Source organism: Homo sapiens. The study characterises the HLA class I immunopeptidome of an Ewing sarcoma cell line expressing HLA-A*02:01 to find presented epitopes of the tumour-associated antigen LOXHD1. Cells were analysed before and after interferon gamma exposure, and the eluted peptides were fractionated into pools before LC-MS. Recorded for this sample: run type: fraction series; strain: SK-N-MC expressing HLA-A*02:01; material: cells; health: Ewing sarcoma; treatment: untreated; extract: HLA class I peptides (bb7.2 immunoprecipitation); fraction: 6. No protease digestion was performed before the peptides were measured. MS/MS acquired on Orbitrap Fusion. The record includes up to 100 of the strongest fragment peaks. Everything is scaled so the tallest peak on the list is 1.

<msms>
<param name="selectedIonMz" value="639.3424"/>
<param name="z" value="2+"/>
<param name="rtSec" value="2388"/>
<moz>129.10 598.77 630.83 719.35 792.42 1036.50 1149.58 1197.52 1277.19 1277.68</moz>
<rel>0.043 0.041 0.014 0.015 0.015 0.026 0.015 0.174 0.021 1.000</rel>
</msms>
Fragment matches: 792.42 y(7); 1036.50 y(9) +ED; 1149.58 y(10) +L; 630.83 parent-NH3²⁺; 1277.68 parent
Sequence: KLEDVKNSPTF 90%
Modified residues: none; Elemental formula: C57H92N14O19; Mass error: +3.1 ppm; Share of listed intensity explained: 78%; Bond coverage: 3 of 10; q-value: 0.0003; Precursor neutral mass: 1276.670 Da